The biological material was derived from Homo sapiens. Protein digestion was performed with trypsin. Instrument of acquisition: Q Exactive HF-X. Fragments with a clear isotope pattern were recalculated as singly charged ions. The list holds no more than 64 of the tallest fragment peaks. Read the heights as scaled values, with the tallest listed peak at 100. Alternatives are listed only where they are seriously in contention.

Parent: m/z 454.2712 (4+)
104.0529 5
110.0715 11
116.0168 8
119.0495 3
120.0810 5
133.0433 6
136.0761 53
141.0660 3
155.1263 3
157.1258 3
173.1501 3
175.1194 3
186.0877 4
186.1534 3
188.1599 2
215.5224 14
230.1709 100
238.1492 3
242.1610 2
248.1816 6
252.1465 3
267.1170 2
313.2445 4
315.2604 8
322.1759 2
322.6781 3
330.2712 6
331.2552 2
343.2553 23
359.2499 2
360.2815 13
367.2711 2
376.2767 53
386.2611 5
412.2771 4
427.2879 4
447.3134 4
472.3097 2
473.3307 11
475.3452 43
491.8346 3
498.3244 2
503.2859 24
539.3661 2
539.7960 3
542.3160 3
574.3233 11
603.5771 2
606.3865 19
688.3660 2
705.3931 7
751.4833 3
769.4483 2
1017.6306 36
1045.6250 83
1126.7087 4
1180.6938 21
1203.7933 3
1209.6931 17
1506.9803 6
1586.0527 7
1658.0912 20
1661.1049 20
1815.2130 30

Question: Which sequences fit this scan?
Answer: (tmt)-IC(cam)ANK(tmt)YMVK(tmt) 99%

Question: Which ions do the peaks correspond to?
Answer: 230.1709 (cleaved tag) | 1045.6250 (b5) | 136.0761 (imm. Y) | 376.2767 (y1) | 475.3452 (y2) | 1017.6306 (a5) | 503.2859 (b2) | 343.2553 (b1) | 606.3865 (y3) | 574.3233 (b3) | 315.2604 (a1) | 133.0433 (imm. C(cam)) | 104.0529 (imm. M) | 1126.7087 (y5) | 186.0877 (int AN) | 688.3660 (b4) | 359.2499 (y1-NH3) | 769.4483 (y4) | 472.3097 (int NK(tmt))

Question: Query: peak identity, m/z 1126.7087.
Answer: The ion at m/z 1126.7087 is y5, corresponding to the last 5 residues (KYMVK), charge 1+.

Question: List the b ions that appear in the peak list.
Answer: b1, b2, b3, b4 and b5.

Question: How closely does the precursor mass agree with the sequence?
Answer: The computed m/z is 454.2713; the error is therefore -0.3 ppm.

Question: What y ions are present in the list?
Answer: y1, y2, y3, y4 and y5.